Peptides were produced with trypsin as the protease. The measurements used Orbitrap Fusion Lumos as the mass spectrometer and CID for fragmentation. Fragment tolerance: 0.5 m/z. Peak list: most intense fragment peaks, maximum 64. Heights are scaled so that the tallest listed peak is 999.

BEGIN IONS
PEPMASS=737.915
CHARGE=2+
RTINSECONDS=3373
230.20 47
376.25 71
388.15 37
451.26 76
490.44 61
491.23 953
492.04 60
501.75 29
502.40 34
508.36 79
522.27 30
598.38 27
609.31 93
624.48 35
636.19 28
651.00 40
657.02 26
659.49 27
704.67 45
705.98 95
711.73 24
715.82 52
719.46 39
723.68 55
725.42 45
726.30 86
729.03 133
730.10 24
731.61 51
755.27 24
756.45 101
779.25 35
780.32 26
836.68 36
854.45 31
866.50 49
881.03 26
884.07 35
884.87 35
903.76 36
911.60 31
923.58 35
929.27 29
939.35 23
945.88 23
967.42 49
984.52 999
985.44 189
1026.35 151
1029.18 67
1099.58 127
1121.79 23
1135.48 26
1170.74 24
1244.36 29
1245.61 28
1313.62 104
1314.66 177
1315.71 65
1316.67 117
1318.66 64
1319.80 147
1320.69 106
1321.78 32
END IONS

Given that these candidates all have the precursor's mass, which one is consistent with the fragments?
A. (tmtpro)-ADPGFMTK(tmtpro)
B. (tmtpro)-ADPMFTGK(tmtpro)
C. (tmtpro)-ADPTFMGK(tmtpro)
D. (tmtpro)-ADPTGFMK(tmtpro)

Candidate B. Ion matches (b and y): 6 for A, 11 for B, 8 for C and 6 for D.

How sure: secure
Peaks accounted for: 376.25 b(1), 451.26 y(1), 491.23 b(2), 492.04 b(2) 13C, 508.36 y(2), 609.31 y(3), 719.46 b(4), 729.03 p-H2O^2, 756.45 y(4), 866.50 b(5), 967.42 b(6), 984.52 y(6), 985.44 y(6) 13C, 1099.58 y(7)